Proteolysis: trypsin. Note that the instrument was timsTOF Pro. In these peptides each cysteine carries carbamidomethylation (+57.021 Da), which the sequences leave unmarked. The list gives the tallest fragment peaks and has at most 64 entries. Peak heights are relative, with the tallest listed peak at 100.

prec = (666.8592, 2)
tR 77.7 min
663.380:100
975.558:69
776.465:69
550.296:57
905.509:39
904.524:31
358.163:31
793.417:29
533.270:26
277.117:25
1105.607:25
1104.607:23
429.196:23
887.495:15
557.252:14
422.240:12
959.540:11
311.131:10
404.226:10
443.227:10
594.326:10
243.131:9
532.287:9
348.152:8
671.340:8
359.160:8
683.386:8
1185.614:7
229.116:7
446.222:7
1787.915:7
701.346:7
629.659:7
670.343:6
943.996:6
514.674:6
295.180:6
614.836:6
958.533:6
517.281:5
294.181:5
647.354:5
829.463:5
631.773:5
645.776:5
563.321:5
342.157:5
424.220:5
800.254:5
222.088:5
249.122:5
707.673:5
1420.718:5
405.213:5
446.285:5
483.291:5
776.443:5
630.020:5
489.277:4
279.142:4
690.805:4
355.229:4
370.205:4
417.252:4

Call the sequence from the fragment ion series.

With a charge of 2+, the precursor at m/z 666.8592 amounts to 1331.704 Da as a neutral molecule.

y series, reading in from the C-terminus, initial value water plus a proton (19.018):
y2 294.181: +275.163 = possibly F + K (order not shown)
y3 422.240: +128.059 = Q
y4 550.296: +128.056 = Q
y5 663.380: +113.084 = L/I
y6 776.465: +113.085 = L/I
y7 904.524: +128.059 = Q
y8 975.558: +71.034 = A
y9 1104.607: +129.049 = E
What remains between the final y ion and the whole peptide (MH+)? 228.10 = possibly D + L/I, or E + V, or M + P, or N + N (order not shown)

b fragments, read from the N-terminus, starting with one proton (1.007):
b2 229.116: +228.109 = possibly D + L/I, or E + V, or M + P (order not shown)
b3 358.163: +129.047 = E
b4 429.196: +71.033 = A
b5 557.252: +128.056 = Q
b6 670.343: +113.091 = L/I

Combined: {228.109}EAQLLQQ{275.163}. These steps give only the mass of each gap. Mass does not tell L from I, so L stands for either.

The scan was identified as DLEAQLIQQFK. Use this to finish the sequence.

DL weighs 228.111, for the gap of 228.109.
FK weighs 275.163, for the gap of 275.163.
Its calculated mass is 1331.709 Da, and the precursor gives 1331.704.

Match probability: 0.99
Peak annotations: 229.116 (b2), 294.181 (y2), 358.163 (b3), 370.205 (internal-IQQ), 404.226 (y3-H2O), 405.213 (y3-NH3), 422.240 (y3), 429.196 (b4), 483.291 (internal-QLIQ), 532.287 (y4-H2O), 533.270 (y4-NH3), 550.296 (y4), 557.252 (b5), 663.380 (y5), 670.343 (b6), 776.465 (y6), 887.495 (y7-NH3), 904.524 (y7), 958.533 (y8-NH3), 975.558 (y8), 1104.607 (y9), 1105.607 (y9 13C)